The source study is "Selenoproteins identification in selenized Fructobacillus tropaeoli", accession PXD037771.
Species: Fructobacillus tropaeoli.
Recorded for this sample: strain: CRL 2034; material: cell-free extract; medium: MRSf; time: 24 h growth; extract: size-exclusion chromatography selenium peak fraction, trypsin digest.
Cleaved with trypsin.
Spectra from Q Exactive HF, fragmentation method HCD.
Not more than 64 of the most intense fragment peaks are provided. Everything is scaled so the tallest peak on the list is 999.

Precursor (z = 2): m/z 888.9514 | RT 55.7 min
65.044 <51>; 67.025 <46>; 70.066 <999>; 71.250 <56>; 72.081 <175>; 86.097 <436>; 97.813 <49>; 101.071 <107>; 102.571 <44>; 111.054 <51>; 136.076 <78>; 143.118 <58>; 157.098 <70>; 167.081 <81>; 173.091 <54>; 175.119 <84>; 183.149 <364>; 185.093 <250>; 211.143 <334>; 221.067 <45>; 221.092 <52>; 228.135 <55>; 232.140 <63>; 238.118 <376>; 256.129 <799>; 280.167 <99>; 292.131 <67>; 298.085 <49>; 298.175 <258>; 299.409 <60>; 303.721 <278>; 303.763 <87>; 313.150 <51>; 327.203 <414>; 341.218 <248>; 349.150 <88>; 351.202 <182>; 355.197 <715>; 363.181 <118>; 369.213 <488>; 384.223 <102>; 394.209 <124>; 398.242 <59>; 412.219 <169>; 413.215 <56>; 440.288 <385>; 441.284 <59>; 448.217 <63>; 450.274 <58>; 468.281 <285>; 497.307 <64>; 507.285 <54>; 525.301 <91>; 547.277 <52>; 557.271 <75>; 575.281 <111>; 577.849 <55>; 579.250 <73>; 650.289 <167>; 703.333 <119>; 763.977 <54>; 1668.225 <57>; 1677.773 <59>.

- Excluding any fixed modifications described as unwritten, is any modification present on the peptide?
  The answer is no.

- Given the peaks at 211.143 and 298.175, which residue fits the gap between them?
  gap=87.032; residue=serine (S); residue mass=87.032

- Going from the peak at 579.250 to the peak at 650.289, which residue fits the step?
  The spacing of 71.039 matches alanine (A), whose residue mass is 71.037.

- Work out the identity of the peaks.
  70.07 → imm P
256.13 → int(PSA)
355.20 → int(PSAV)
369.21 → b4
86.10 → imm L/I
440.29 → a5
238.12 → int(PSA-18)
183.15 → a2
211.14 → b2
468.28 → b5
298.18 → b3
185.09 → int(PS)
341.22 → a4
351.20 → b4-18
72.08 → imm V
412.22 → int(PSAVG)
650.29 → y6
363.18 → y3
575.28 → int(PSAVGY)
101.07 → imm Q
280.17 → b3-18
525.30 → b6
349.15 → int(GYQ)
175.12 → y1
167.08 → int(PS-18)
136.08 → imm Y
579.25 → y5
157.10 → int(VG)
497.31 → a6
448.22 → int(VGYQ)
232.14 → y2
450.27 → b5-18
228.14 → int(AVG)
221.09 → int(GY)

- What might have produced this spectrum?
  IPSAVGYQPTLASEMGR [0.99]